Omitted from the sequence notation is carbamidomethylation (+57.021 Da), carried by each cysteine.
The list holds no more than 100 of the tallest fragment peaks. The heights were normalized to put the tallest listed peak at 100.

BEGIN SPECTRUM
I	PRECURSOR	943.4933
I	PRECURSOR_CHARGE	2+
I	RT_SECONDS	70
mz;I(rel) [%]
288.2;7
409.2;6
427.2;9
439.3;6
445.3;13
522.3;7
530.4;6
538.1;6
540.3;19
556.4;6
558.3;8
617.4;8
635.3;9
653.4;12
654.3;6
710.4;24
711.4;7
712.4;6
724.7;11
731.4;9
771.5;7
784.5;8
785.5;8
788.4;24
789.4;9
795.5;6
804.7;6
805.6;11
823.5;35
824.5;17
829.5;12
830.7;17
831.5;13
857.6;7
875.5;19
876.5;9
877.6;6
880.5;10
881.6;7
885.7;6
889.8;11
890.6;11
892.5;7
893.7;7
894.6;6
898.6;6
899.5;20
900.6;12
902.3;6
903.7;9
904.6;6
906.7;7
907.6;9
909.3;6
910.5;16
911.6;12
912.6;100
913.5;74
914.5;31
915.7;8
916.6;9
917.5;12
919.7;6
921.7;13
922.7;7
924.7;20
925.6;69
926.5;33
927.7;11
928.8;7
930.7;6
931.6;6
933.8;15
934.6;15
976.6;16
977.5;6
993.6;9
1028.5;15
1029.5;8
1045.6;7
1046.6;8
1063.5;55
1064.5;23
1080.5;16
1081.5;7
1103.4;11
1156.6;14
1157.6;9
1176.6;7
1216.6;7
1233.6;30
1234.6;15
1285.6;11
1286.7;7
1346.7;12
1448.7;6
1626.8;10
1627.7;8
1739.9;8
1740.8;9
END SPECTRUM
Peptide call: [Delta:H(2)C(2)]-EGDVLLGISTSGNSGNVIK (0.85)
Calculated mass: 1884.9793 Da
Bond coverage: 13 of 18
Observed mass: 1884.972 Da
Stretches of unproven order: E1-V4, G15-V17
Peak assignments:
* 530.4 = y5
* 617.4 = y6
* 731.4 = y7
* 788.4 = y8
* 875.5 = y9
* 976.6 = y10
* 1063.5 = y11
* 1176.6 = y12
* 1233.6 = y13
* 1346.7 = y14
* 427.2 = b4
* 540.3 = b5
* 653.4 = b6
* 710.4 = b7
* 823.5 = b8
* 910.5 = b9
* 1626.8 = b17
* 1739.9 = b18
* 1045.6 = y11-H2O
* 1046.6 = y11-NH3
* 1216.6 = y13-NH3
* 409.2 = b4-H2O
* 522.3 = b5-H2O
* 635.3 = b6-H2O
* 805.6 = b8-H2O
* 892.5 = b9-H2O
* 993.6 = b10-H2O
* 1080.5 = b11-H2O
* 795.5 = a8
* 934.6 = precursor-H2O^2
* 654.3 = b6 isotope
* 711.4 = b7 isotope
* 789.4 = y8 isotope
* 824.5 = b8 isotope
* 876.5 = y9 isotope
* 911.6 = b9 isotope
* 977.5 = y10 isotope
* 1064.5 = y11 isotope
* 1081.5 = b11-H2O isotope
* 1234.6 = y13 isotope
* 1627.7 = b17 isotope
* 1740.8 = b18 isotope

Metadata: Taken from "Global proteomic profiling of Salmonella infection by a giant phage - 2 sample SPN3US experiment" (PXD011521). Cleavage enzyme: trypsin. Instrument for these spectra: LTQ Orbitrap Velos. Fragment m/z values are accurate only to about 0.5.